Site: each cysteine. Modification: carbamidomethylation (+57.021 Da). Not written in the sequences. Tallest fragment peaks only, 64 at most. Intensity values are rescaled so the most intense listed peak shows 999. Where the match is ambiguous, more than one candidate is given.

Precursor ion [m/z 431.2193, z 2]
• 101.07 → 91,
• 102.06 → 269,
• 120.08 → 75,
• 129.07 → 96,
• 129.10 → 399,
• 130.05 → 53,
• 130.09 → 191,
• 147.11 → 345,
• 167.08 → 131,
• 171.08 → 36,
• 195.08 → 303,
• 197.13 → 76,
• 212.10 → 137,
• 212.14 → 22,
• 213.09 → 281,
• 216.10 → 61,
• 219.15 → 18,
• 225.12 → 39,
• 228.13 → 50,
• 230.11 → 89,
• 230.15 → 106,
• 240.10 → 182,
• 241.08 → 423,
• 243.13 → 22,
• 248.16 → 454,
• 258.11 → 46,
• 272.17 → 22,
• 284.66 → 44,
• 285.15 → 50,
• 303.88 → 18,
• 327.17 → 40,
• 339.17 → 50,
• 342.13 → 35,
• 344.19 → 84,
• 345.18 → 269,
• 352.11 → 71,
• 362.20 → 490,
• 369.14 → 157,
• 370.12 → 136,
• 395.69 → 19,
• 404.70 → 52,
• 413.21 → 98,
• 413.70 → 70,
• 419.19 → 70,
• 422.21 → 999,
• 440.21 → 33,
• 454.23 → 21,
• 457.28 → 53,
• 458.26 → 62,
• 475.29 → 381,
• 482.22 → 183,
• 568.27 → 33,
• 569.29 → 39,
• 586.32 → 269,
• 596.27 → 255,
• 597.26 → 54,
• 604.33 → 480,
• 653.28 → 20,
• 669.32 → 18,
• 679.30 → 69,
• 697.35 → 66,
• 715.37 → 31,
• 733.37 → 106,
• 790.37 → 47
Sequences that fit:
1) QEELNTK 0.99
Elemental formula: C35H60N10O15
Calculated monoisotopic mass: 860.4240 Da
Mass error: +0.1 ppm
Matched intensity: 75%
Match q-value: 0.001
Precursor neutral mass: 860.424 Da
Residues whose order the peaks leave open: none
Peak assignments:
• 101.07 → 91 [a1],
• 102.06 → 269 [Imm-E],
• 120.08 → 75 [unknown],
• 129.07 → 96 [unknown],
• 129.10 → 399 [y1-18],
• 130.05 → 53 [unknown],
• 130.09 → 191 [y1-17],
• 147.11 → 345 [y1],
• 167.08 → 131 [unknown],
• 171.08 → 36 [unknown],
• 195.08 → 303 [unknown],
• 197.13 → 76 [unknown],
• 212.10 → 137 [unknown],
• 212.14 → 22 [unknown],
• 213.09 → 281 [unknown],
• 216.10 → 61 [int. NT],
• 219.15 → 18 [unknown],
• 225.12 → 39 [int. EL-18],
• 228.13 → 50 [int. LN],
• 230.11 → 89 [a2],
• 230.15 → 106 [y2-18],
• 240.10 → 182 [b2-18],
• 241.08 → 423 [b2-17],
• 243.13 → 22 [int. EL],
• 248.16 → 454 [y2],
• 258.11 → 46 [b2],
• 272.17 → 22 [unknown],
• 284.66 → 44 [unknown],
• 285.15 → 50 [unknown],
• 303.88 → 18 [unknown],
• 327.17 → 40 [unknown],
• 339.17 → 50 [unknown],
• 342.13 → 35 [unknown],
• 344.19 → 84 [y3-18],
• 345.18 → 269 [y3-17],
• 352.11 → 71 [unknown],
• 362.20 → 490 [y3],
• 369.14 → 157 [b3-18],
• 370.12 → 136 [b3-17],
• 395.69 → 19 [unknown],
• 404.70 → 52 [unknown],
• 413.21 → 98 [unknown],
• 413.70 → 70 [unknown],
• 419.19 → 70 [unknown],
• 422.21 → 999 [precursor-18(2+)],
• 440.21 → 33 [unknown],
• 454.23 → 21 [unknown],
• 457.28 → 53 [y4-18],
• 458.26 → 62 [y4-17],
• 475.29 → 381 [y4],
• 482.22 → 183 [b4-18],
• 568.27 → 33 [unknown],
• 569.29 → 39 [unknown],
• 586.32 → 269 [y5-18],
• 596.27 → 255 [b5-18],
• 597.26 → 54 [unknown],
• 604.33 → 480 [y5],
• 653.28 → 20 [unknown],
• 669.32 → 18 [unknown],
• 679.30 → 69 [unknown],
• 697.35 → 66 [unknown],
• 715.37 → 31 [y6-18],
• 733.37 → 106 [y6],
• 790.37 → 47 [unknown]

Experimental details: The sample material stems from Homo sapiens. Conditions of this sample: material: right atrium biopsy; clinical group: mitral valve regurgitation; fraction: 5. Protein cleavage by trypsin. Which instrument and fragmentation? Q Exactive and HCD.